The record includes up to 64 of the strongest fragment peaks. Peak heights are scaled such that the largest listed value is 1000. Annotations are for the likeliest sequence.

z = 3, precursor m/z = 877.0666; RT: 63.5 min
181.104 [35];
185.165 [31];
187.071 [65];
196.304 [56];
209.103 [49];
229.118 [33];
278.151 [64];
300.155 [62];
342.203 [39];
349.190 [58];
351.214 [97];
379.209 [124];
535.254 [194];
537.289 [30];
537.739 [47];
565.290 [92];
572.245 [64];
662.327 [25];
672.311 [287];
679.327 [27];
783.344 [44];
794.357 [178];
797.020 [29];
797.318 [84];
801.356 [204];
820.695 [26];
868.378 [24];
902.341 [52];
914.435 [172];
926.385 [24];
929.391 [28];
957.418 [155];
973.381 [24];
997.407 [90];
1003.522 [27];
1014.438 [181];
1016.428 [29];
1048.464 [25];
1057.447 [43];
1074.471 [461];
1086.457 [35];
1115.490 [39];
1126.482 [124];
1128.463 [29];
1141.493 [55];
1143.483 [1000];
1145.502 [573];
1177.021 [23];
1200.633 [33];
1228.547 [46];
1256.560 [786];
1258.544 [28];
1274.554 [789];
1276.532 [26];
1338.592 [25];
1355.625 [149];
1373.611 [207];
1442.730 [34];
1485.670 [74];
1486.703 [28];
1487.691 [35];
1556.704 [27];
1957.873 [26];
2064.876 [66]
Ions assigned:
181.104  b4-18^2
187.071  internal GE
209.103  internal AH
229.118  internal VE
278.151  y2
300.155  internal GEL
342.203  internal ELV
349.190  y3
351.214  a4
379.209  b4
535.254  y5
537.289  a5
537.739  y9^2
565.290  b5
572.245  b10^2
672.311  y6
679.327  b6
783.344  y7-18
794.357  b7
801.356  y7
914.435  y8
957.418  b8
997.407  b9-17
1014.438  b9
1057.447  y9-17
1074.471  y9
1115.490  a10
1128.463  y10-17
1143.483  b10
1145.502  y10
1256.560  b11
1274.554  y11
1338.592  b12-17
1355.625  b12
1373.611  y12
1486.703  y13
1957.873  b17
2064.876  y18
Peptide: AVAHWNDYGELVEAC[Carbamidomethyl]IEHGEAMK
Reliability: near certain
Other possibilities: none
Error: +1.6 ppm
Matched intensity: 87%
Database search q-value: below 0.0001
Taxon: Sordaria macrospora
Neutral mass: 2628.178 Da

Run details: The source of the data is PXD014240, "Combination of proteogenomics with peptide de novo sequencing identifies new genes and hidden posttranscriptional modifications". The sample material stems from Sordaria macrospora. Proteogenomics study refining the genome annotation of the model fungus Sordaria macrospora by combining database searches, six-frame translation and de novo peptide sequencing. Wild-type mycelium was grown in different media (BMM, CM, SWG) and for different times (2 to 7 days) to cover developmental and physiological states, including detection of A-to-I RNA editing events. The sample: strain: R19027 (wild type); genotype: wild type; genome: PRJNA391581; material: mycelium; time: 7 days; medium: BMM liquid medium; method: trypsin digestion, pH 8. Proteolysis: trypsin.